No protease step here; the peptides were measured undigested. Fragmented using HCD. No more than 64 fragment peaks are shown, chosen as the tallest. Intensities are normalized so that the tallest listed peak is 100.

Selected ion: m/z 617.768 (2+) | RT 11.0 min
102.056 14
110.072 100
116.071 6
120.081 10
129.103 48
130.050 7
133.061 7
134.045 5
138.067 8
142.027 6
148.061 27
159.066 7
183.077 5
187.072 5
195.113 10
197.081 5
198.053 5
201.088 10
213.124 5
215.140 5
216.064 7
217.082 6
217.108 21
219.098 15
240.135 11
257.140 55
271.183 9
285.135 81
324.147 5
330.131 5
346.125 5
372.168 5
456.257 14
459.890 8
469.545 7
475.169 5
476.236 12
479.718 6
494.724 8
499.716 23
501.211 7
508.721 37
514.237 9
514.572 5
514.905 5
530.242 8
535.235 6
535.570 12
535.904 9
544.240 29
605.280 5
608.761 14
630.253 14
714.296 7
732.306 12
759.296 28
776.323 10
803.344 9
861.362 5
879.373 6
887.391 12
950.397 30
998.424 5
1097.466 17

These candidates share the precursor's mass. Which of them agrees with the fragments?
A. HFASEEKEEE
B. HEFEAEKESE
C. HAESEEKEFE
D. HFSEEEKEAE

Answer: D
Matched b and y ion counts: 7 for A, 3 for B, 3 for C and 14 for D.

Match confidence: 0.99
Peaks accounted for: 148.06 -> y1 | 219.10 -> y2 | 476.24 -> y4 | 605.28 -> y5 | 950.40 -> y8 | 1097.47 -> y9 | 285.14 -> b2 | 372.17 -> b3 | 501.21 -> b4 | 630.25 -> b5 | 759.30 -> b6 | 887.39 -> b7 | 508.72 -> b8 2+ | 544.24 -> b9 2+ | 130.05 -> y1-H2O | 201.09 -> y2-H2O | 330.13 -> y3-H2O | 998.42 -> b8-H2O | 499.72 -> b8-H2O 2+ | 535.24 -> b9-H2O 2+ | 257.14 -> a2 | 608.76 -> precursor-H2O 2+ | 217.08 -> int SE | 346.13 -> int SEE | 475.17 -> int SEEE | 102.06 -> immonium E | 110.07 -> immonium H | 120.08 -> immonium F